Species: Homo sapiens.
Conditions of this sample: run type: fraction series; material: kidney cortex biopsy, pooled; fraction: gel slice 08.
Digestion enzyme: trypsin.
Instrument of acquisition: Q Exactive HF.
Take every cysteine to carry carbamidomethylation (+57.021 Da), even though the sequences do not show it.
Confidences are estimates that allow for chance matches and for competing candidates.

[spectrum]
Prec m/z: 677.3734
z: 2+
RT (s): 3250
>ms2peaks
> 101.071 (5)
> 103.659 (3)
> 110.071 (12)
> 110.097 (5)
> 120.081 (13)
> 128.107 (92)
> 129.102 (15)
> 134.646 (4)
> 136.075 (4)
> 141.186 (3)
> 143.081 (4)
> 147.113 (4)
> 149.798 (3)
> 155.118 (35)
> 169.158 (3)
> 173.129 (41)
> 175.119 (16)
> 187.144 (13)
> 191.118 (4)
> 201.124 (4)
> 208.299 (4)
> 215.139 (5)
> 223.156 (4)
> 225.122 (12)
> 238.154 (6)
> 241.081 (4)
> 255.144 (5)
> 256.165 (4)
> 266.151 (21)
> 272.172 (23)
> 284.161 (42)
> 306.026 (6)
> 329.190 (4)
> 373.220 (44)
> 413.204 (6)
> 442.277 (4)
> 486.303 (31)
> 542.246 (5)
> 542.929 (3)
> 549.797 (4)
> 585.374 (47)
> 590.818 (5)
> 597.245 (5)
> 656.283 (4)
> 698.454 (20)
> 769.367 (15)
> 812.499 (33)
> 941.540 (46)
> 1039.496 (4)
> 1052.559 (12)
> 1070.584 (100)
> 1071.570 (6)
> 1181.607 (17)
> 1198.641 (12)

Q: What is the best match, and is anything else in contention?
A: (ac)-LQEENLVITPR (confidence 90%)

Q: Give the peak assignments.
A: {"immonium Q": 101.071, "a1": 128.107, "y1": 175.119, "internal IT-CO": 187.144, "internal IT": 215.139, "y2-NH3": 255.144, "a2": 256.165, "b2-H2O": 266.151, "y2": 272.172, "b2": 284.161, "y3": 373.220, "b3": 413.204, "y4": 486.303, "b4": 542.246, "y5": 585.374, "y10-H2O^2+": 590.818, "b5": 656.283, "y6": 698.454, "b6": 769.367, "y7": 812.499, "y8": 941.540, "y9": 1070.584, "y10-NH3": 1181.607, "y10": 1198.641}

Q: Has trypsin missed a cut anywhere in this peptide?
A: No.

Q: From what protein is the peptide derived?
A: Villin-1 (VIL1, P09327), residues 610 to 620.